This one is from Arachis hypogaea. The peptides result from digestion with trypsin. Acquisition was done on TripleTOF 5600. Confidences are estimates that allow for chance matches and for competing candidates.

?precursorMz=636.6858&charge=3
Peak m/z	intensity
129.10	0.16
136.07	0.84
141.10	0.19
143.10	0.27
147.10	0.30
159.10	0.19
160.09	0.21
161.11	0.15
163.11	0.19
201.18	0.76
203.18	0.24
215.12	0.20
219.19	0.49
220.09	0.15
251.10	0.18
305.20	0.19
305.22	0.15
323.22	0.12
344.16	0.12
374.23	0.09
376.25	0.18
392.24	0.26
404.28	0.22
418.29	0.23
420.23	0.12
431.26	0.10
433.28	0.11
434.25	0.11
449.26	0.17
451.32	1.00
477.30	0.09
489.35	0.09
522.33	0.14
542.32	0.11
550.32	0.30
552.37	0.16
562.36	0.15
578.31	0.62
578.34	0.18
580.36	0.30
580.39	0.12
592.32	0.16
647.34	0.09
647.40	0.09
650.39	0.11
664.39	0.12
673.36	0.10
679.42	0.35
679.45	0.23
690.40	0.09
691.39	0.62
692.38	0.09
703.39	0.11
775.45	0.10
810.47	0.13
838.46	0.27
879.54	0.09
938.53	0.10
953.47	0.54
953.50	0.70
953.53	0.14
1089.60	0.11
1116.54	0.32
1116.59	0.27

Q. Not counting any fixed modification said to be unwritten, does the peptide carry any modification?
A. Yes, the peptide has an iTRAQ 8-plex tag on the N-terminus and an iTRAQ 8-plex tag on K11.

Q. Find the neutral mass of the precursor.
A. Neutral mass = 3 × (m/z − 1.00728) = 1907.036 Da.

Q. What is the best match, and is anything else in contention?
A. (+304.21)-SGELFDYIVEK(+304.21), probability 0.99

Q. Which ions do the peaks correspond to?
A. 392.24 b(1) | 449.26 b(2) | 451.32 y(1) | 550.32 a(3) | 562.36 y(2)-H2O | 578.31 b(3) | 580.36 y(2) | 679.42 y(3) | 691.39 b(4) | 810.47 a(5) | 838.46 b(5) | 953.50 b(6) | 1116.54 b(7)

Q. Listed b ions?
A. b1, b2, b3, b4, b5, b6 and b7.

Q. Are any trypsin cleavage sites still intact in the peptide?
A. Count: 0.

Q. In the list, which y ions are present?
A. y1, y2 and y3.